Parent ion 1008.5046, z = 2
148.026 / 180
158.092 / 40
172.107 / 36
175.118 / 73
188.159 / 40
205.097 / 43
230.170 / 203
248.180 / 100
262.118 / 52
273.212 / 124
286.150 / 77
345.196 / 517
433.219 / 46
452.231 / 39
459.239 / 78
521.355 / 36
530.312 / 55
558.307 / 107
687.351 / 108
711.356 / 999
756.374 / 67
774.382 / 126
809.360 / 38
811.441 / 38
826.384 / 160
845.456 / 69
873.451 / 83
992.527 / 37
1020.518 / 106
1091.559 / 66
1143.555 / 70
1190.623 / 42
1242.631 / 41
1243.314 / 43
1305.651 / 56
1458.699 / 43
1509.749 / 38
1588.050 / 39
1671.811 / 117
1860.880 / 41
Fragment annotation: 158.092 [y1-NH3], 175.118 [y1], 205.097 [internal-GF], 230.170 [cleaved tag], 262.118 [internal-GFG], 286.150 [y3-NH3], 345.196 [b1], 433.219 [y4-NH3], 459.239 [b2], 530.312 [a3], 558.307 [b3], 687.351 [b4], 711.356 [y7], 756.374 [b5-H2O], 774.382 [b5], 809.360 [y8-NH3], 826.384 [y8], 845.456 [a6], 873.451 [b6], 992.527 [a7], 1020.518 [b7], 1091.559 [b8], 1143.555 [y11], 1190.623 [b9], 1242.631 [y12], 1305.651 [b10], 1458.699 [y14], 1509.749 [b12], 1671.811 [y16]
Leading candidate: (tmt)-DNVESVFAVN(deam)GFGFAGR (very strong)
Modified residues: a TMT 6/10/11-plex tag on the N-terminus and deamidation on N10
Formula: C88[13C]4H135N22[15N]O28
Calculated mass: 2014.9951 Da
Precursor error: -0.2 ppm
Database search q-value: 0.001
Residues the ladder does not order: G11-F12, G13-G16

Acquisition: The protease here was trypsin. Spectra were acquired on Orbitrap Fusion Lumos.